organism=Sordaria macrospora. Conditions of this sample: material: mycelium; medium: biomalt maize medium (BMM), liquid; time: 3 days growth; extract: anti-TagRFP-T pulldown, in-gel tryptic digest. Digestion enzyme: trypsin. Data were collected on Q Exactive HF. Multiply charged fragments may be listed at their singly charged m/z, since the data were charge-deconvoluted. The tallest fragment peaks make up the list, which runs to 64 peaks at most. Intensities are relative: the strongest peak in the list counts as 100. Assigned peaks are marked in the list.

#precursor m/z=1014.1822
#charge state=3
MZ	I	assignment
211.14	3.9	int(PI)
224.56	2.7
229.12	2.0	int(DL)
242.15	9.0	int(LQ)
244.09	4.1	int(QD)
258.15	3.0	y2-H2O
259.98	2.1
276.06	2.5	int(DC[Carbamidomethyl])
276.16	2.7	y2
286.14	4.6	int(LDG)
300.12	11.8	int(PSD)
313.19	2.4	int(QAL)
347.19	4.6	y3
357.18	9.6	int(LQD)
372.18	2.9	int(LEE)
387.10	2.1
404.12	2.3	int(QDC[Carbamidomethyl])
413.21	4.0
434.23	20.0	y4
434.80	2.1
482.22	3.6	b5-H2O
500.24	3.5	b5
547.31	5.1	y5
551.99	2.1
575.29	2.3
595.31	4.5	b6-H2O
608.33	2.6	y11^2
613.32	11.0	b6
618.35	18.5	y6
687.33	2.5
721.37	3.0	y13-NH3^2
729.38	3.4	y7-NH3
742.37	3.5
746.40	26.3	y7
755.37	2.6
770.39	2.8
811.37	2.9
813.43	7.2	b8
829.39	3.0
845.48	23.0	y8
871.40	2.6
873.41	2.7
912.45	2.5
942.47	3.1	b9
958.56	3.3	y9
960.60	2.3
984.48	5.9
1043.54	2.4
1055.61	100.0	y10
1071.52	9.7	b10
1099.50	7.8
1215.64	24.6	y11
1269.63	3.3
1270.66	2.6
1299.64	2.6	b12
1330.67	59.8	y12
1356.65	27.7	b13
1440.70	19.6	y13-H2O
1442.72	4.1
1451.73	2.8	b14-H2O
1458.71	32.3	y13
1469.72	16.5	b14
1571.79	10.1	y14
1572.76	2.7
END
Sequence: LSPSDLSLEELDGLLQDC[Carbamidomethyl]PIVQALSAEK (almost certain)
Mods: carbamidomethylation on C18
Precursor mass error: -2.4 ppm
Bond coverage: 20 of 27
Protein: Uncharacterized protein (SMACR_00972, A0A8S8ZHI4)
Residues: 40-67
Measured neutral mass: 3039.525 Da
Residues whose order the peaks leave open: L1-D5, S7-L8, L11-D12, E27-K28